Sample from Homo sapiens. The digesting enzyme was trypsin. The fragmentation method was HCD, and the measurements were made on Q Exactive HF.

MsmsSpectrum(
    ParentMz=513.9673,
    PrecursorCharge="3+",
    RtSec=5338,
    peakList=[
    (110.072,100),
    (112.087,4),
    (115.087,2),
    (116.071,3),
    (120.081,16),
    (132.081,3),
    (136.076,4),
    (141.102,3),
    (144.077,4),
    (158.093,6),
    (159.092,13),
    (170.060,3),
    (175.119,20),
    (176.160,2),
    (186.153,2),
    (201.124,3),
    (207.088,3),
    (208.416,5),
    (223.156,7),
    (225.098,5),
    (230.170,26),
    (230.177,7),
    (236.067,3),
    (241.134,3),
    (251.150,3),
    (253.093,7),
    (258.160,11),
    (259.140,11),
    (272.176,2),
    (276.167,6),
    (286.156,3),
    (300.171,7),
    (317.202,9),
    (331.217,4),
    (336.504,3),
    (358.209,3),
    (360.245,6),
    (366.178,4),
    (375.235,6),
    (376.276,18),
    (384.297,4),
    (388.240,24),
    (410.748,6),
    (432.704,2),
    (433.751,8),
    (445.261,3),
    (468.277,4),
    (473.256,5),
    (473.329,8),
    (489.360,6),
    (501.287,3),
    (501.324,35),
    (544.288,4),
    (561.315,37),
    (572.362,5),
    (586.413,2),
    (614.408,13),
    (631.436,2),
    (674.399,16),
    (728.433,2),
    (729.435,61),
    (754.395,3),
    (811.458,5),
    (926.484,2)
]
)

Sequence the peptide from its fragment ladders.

For the precursor at m/z 513.9673 in charge state 3+, the neutral mass is 1538.880 Da.

y ladder from the C-terminus, baseline water + proton = 19.018:
y1 175.119: +156.101 = R
y2 276.167: +101.048 = T
y3 375.235: +99.068 = V
y4 561.315: +186.080 = W
y5 674.399: +113.084 = L/I
y6 811.458: +137.059 = H
y7 926.484: +115.026 = D
Gap from the last y ion to MH+: 613.40 = an unresolved gap

b series, read from the N-terminus, starting from a proton (1.007):
b1 317.202: +316.195 = S with the terminal +229.16
b2 388.240: +71.038 = A
b3 501.324: +113.084 = L/I
b4 614.408: +113.084 = L/I
b5 729.435: +115.027 = D

Sequence matched: [TMT6plex]-SALLDHIWVTR (theoretical mass 1538.877 Da). Note that the steps do not separate L from I.

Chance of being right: 99%
Ions assigned:
m/z 110.072: immonium H
m/z 112.087: immonium R-NH3
m/z 158.093: y1-NH3
m/z 159.092: immonium W
m/z 175.119: y1
m/z 201.124: internal VT
m/z 223.156: internal HI-CO
m/z 225.098: internal DH-CO
m/z 230.170: intact tag
m/z 251.150: internal HI
m/z 253.093: internal DH
m/z 258.160: internal WV-CO
m/z 259.140: y2-NH3
m/z 272.176: internal IW-CO
m/z 276.167: y2
m/z 286.156: internal WV
m/z 300.171: internal IW
m/z 317.202: b1
m/z 358.209: y3-NH3
m/z 360.245: a2
m/z 366.178: internal LDH
m/z 375.235: y3
m/z 388.240: b2
m/z 433.751: b6^2
m/z 473.329: a3
m/z 501.324: b3
m/z 544.288: y4-NH3
m/z 561.315: y4
m/z 586.413: a4
m/z 614.408: b4
m/z 674.399: y5
m/z 729.435: b5
m/z 811.458: y6
m/z 926.484: y7